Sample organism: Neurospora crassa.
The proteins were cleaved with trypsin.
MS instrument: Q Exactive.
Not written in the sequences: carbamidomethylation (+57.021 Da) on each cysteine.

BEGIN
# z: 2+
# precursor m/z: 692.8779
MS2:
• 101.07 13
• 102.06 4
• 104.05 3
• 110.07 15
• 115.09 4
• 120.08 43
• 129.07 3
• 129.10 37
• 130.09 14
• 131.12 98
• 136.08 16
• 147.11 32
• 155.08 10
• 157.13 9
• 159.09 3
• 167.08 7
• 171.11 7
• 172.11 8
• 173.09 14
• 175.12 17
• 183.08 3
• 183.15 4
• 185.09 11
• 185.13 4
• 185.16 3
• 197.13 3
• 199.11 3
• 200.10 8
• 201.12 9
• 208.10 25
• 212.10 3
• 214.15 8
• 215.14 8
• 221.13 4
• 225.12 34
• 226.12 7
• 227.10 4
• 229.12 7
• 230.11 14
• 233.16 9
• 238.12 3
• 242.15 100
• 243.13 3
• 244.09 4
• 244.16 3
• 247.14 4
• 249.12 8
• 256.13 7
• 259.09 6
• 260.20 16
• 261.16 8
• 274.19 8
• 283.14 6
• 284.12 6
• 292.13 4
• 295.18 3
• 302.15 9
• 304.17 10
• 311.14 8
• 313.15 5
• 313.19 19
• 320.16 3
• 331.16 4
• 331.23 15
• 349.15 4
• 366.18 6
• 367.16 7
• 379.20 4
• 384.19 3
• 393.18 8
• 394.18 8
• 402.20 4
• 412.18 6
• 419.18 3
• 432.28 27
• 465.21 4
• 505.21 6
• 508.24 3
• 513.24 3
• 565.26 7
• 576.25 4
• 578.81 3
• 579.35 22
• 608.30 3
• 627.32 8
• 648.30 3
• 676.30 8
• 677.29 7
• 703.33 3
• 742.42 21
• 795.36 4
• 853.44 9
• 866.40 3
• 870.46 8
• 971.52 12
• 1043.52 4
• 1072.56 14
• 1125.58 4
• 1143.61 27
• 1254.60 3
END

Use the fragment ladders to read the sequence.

Precursor at m/z 692.8779 and 2+, hence neutral mass 1383.741 Da.

y series, read from the C-terminus, starting from water plus a proton (19.018):
y1 147.11: +128.09 = K
y2 260.20: +113.09 = L/I
y3 331.23: +71.03 = A
y4 432.28: +101.05 = T
y5 579.35: +147.07 = F
y6 742.42: +163.07 = Y
y8 971.52: +229.10 = possibly Q + T
y10 1143.61: +172.09 = possibly A + T
Whole peptide (MH+) minus the last y ion: 241.14 = possibly L/I + Q

b ladder, starting at 1.007 for a proton, read from the N-terminus:
b2 242.15: +241.14 = possibly L/I + Q
b3 313.19: +71.04 = A

Joining the ladders at b 313.19 and y 971.52: 101.05 = T

Result: <241.14>AT<229.10>YFTALK, incomplete where a mass is shown. Read L as L or I.

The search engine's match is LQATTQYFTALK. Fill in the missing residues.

- LQ: calculated 241.143, observed 241.14
- TQ: calculated 229.106, observed 229.10
Peptide mass: 1383.740 Da (calculated).

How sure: very strong, 99%
Assignments: 101.07 Q immonium, 120.08 F immonium, 129.10 y1-H2O, 130.09 y1-NH3, 136.08 Y immonium, 147.11 y1, 155.08 internal AT-H2O, 157.13 internal AL-CO, 172.11 internal QA-CO, 173.09 internal AT, 185.13 internal AL, 200.10 internal QA, 212.10 internal TQ-H2O, 214.15 a2, 221.13 internal FT-CO, 225.12 b2-NH3, 230.11 internal TQ, 242.15 b2, 249.12 internal FT, 260.20 y2, 283.14 internal YF-CO, 292.13 internal QY, 295.18 b3-H2O, 302.15 internal FTA-H2O, 311.14 internal YF, 313.15 internal TTQ-H2O, 313.19 b3, 320.16 internal FTA, 331.16 internal TTQ, 331.23 y3, 393.18 internal TQY, 394.18 internal YFT-H2O, 402.20 internal QATT, 412.18 internal YFT, 432.28 y4, 579.35 y5, 627.32 y11-H2O 2+, 742.42 y6, 853.44 y7-NH3, 971.52 y8, 1125.58 y10-H2O, 1143.61 y10